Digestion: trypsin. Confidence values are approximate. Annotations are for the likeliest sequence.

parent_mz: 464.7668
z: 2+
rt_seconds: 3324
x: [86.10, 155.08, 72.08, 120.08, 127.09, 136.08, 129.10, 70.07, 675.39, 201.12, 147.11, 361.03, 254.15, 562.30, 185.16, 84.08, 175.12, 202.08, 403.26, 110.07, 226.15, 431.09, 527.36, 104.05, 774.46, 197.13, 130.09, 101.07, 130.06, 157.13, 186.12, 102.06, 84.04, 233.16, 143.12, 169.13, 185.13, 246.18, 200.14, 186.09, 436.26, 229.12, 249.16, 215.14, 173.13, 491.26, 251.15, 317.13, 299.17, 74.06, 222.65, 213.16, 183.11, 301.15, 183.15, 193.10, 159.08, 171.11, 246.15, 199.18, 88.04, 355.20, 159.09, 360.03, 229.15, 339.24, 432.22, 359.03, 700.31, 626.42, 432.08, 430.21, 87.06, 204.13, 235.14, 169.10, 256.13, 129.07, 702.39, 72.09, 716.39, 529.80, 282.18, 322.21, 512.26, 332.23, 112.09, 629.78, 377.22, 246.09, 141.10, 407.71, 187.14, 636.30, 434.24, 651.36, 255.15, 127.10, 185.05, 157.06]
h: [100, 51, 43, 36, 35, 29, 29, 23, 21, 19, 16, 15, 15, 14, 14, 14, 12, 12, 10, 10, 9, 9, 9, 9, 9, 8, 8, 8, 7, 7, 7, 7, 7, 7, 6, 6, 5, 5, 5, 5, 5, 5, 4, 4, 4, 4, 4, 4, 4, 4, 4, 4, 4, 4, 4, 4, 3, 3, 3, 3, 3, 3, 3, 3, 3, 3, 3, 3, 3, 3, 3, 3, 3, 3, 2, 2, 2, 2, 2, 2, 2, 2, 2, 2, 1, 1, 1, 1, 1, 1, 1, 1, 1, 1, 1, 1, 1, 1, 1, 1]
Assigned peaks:
y1+ +K 147.11
y2+ +V 246.18
y3+ +M 377.22
y4+ +N 491.26
y5+ +A 562.30
y6+ +L 675.39
y7+ +V 774.46
y8++ +P 436.26
b2+ +GP 155.08
b3+ +V 254.15
y1-H2O+ 129.10
y1-NH3+ 130.09
y2-NH3+ 229.15
a2+ 127.09
a3+ 226.15
internal LA-CO 157.13
internal PV-CO 169.13
internal LA 185.13
internal VL-CO 185.16
internal AN 186.09
internal PV 197.13
internal VL 213.16
internal NM 246.09
internal LAN 299.17
internal ANM 317.13
internal LANM 430.21
P immonium 70.07
V immonium 72.08
K-NH3 immonium 84.08
L/I immonium 86.10
N immonium 87.06
M immonium 104.05
Best hit: GPVLANMVK
Reliability: very strong, 99%
Lower-ranked matches: none
Modified residues: none
Elemental formula: C41H73N11O11S
Theoretical neutral mass: 927.5212 Da
Mass error: -2.3 ppm
Intensity explained: 58%
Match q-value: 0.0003
Neutral mass: 927.519 Da
Order not fixed by the main ion series: none